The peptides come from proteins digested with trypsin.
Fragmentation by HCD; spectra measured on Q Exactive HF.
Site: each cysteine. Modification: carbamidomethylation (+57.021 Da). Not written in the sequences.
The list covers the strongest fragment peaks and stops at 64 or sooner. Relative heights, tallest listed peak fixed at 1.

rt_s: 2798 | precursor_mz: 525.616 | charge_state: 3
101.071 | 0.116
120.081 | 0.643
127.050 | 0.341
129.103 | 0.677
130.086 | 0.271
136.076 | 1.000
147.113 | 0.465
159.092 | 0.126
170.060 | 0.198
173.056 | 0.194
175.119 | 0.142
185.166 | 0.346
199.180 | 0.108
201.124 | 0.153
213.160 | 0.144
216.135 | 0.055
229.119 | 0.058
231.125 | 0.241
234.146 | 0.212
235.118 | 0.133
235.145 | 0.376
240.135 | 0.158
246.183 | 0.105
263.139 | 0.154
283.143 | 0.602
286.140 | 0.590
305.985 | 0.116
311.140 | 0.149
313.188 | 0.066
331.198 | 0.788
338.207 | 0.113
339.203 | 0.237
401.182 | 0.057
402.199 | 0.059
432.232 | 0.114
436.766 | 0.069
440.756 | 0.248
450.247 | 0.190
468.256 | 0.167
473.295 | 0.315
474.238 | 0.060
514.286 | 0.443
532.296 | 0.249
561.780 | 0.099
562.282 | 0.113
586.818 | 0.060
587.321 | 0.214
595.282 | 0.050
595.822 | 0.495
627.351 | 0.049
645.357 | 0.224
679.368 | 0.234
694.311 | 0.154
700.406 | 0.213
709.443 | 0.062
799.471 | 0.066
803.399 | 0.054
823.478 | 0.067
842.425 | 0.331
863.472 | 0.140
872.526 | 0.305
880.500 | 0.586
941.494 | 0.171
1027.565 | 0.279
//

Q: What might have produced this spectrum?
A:
  GDLVYFGNLKHPSK (confidence 99%)

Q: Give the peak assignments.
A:
imm. Y 136.076
y3 331.198
y1-H2O 129.103
imm. F 120.081
int. YF-CO 283.143
b3 286.140
y8 880.500
y10++ 595.822
y1 147.113
y9++ 514.286
int. VY-CO 235.145
int. LV-CO 185.166
y9 1027.565
y1-NH3 130.086
y8++ 440.756
y11++ 645.357
y2 234.146
b2 173.056
y4-H2O 450.247
y4 468.256
int. VY 263.139
int. DL-CO 201.124
int. YF 311.140
int. LV 213.160
y8-NH3 863.472
int. HP 235.118
y7 823.478
y3-H2O 313.188
y6 709.443
y10-H2O++ 586.818
int. DL 229.119
y2-H2O 216.135

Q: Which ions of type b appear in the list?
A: b2 and b3.

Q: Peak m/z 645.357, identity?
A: The ion y11++ accounts for m/z 645.357: the last 11 residues (VYFGNLKHPSK), charge 2+.

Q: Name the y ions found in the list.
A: y1, y2, y3, y4, y6, y7, y8, y9, y10 and y11.